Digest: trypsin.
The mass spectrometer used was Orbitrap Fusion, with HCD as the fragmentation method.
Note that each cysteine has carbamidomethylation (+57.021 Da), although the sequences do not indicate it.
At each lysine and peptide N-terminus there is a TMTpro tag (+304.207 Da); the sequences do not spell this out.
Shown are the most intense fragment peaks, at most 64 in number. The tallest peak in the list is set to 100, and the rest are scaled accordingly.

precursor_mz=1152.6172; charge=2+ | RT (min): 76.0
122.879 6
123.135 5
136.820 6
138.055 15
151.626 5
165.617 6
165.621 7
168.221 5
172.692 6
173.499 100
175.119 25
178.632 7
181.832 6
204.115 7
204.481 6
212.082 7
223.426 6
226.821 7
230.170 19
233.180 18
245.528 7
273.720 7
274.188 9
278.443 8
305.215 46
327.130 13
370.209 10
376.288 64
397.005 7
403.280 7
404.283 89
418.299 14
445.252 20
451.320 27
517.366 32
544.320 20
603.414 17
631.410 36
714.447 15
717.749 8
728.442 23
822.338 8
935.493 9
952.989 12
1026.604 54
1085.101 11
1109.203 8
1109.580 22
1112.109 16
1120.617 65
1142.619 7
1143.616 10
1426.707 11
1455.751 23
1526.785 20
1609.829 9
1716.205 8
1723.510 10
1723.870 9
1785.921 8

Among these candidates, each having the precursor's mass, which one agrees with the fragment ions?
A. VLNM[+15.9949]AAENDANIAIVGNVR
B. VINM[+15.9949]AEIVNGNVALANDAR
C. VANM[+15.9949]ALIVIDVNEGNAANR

A fits best. Looking at matched b and y ions, we get 11 for A, 6 for B and 2 for C.

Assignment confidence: secure, 99%
Peak identities: y1 at 175.119; y2 at 274.188; tag ion at 305.215; int. ANIA at 370.209; a1 at 376.288; b1 at 404.283; y4 at 445.252; b2 at 517.366; y5 at 544.320; a3 at 603.414; b3 at 631.410; b4-CH4SO at 714.447; y7 at 728.442; y10 at 1026.604; prec-CH4SO²⁺ at 1120.617; prec-H2O²⁺ at 1143.616; y14 at 1455.751; y15 at 1526.785; y16-CH4SO at 1609.829; y17-CH4SO at 1723.870